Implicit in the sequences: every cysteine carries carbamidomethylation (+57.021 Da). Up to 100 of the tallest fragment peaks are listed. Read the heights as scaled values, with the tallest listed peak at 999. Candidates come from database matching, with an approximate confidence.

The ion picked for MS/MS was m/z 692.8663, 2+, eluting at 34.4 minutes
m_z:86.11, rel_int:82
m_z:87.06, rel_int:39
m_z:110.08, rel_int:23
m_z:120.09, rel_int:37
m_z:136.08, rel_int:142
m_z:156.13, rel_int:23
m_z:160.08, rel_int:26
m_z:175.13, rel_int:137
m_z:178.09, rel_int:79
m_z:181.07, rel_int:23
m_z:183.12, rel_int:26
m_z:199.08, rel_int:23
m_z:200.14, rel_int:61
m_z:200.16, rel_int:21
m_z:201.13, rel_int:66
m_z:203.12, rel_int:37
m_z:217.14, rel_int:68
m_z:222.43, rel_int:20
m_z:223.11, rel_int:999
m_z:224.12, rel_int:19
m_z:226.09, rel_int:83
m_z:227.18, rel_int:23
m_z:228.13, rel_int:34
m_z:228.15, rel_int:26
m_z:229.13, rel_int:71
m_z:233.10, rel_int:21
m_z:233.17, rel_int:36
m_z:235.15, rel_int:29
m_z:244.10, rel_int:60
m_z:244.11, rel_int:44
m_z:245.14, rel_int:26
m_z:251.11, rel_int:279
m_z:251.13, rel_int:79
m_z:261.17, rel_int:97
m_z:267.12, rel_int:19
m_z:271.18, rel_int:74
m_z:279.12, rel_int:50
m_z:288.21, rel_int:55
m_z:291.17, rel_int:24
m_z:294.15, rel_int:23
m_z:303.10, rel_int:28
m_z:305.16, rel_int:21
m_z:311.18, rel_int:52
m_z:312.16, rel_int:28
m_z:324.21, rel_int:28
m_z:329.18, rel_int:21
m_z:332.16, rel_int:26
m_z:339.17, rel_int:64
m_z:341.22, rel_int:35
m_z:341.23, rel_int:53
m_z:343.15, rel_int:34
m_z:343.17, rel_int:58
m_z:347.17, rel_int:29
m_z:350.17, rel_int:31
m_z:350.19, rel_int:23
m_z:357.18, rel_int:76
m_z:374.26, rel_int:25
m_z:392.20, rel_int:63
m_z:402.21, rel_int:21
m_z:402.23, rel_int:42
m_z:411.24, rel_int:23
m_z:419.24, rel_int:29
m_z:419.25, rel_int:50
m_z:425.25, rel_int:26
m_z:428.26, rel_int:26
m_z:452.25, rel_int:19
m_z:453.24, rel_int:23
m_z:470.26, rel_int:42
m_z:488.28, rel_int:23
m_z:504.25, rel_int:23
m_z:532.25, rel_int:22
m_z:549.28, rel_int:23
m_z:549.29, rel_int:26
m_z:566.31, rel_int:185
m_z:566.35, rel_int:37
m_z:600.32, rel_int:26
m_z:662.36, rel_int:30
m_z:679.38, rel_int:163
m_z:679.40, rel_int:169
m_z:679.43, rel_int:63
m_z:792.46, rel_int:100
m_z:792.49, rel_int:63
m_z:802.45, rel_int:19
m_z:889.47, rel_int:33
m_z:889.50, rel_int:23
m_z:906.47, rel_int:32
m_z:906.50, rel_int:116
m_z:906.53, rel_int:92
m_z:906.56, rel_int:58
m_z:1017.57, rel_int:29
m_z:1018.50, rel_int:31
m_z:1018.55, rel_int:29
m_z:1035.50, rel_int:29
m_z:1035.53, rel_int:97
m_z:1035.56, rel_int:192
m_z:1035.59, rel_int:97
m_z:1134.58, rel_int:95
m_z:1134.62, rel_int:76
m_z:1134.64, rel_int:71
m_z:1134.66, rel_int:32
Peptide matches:
1) SYVENILFMLR (high)
Elemental formula: C64H101N15O17S; Error: -2.9 ppm; Bonds covered: 8 of 10; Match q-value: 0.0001; Organism: Helicobacter pylori; Order not fixed by the main ion series: S1-Y2, L10-R11
Identified fragments:
ion	m/z
y2+	288.21
y3+	419.25
y4+	566.31
y5+	679.40
y6+	792.49
y7+	906.53
y8+	1035.56
y9+	1134.64
b2+	251.11
b3+	350.17
y2-NH3+	271.18
y3-NH3+	402.23
y4-NH3+	549.29
y7-NH3+	889.50
y8-H2O+	1017.57
y8-NH3+	1018.55
b2-H2O+	233.10
b3-H2O+	332.16
a2+	223.11

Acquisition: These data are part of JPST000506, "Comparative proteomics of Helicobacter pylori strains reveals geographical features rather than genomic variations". Recorded for this sample: organism: Helicobacter pylori. Protease: trypsin.